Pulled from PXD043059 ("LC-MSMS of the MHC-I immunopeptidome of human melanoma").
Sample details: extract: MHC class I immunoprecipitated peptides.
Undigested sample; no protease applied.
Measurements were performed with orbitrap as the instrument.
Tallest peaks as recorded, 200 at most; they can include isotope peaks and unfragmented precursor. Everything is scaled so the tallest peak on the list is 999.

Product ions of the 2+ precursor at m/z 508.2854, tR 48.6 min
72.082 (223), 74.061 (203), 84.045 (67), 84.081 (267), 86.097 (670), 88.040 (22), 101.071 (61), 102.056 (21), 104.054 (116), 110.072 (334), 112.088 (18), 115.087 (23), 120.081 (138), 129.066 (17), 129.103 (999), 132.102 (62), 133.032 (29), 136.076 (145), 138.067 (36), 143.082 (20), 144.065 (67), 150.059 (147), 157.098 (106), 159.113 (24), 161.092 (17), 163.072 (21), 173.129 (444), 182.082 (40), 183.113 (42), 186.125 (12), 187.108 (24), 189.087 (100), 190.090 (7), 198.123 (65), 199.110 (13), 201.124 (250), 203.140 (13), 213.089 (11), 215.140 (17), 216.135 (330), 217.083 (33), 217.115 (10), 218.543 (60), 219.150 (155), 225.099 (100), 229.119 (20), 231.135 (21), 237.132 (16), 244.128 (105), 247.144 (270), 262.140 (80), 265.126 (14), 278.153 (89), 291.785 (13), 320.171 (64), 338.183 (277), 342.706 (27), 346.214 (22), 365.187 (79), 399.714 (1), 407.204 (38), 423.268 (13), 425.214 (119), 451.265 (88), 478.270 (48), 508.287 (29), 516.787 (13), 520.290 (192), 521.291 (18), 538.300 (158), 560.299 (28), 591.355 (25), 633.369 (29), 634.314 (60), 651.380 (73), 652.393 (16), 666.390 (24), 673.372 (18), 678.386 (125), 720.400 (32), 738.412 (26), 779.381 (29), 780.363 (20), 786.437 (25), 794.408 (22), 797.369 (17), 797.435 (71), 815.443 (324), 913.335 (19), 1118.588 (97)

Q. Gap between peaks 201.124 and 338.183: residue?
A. The difference is 137.059, which corresponds to histidine (H), residue mass 137.059.

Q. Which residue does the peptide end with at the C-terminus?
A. Residue: methionine (M).

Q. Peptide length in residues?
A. Its length is 9 residues.

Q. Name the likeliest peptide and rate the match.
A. TVHSIISKM (prob. 99%)

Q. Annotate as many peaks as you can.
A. imm(V) (72.082), a(1) (74.061), imm(K-NH3) (84.081), imm(L/I) (86.097), imm(M) (104.054), imm(H) (110.072), y(1) (150.059), a(2) (173.129), b(2)-H2O (183.113), internal SK-H2O (198.123), b(2) (201.124), internal SK (216.135), internal HS (225.099), y(2) (278.153), b(3)-H2O (320.171), b(3) (338.183), y(3) (365.187), y(7)-NH3^2+ (399.714), b(4)-H2O (407.204), b(4) (425.214), internal HSII (451.265), y(4) (478.270), parent^2+ (508.287), b(5)-H2O (520.290), b(5)-H2O M+1 (521.291), b(5) (538.300), y(5) (591.355), b(6)-H2O (633.369), b(6) (651.380), y(6) (678.386), b(7)-H2O (720.400), b(7) (738.412), y(7)-H2O (797.435), y(7) (815.443)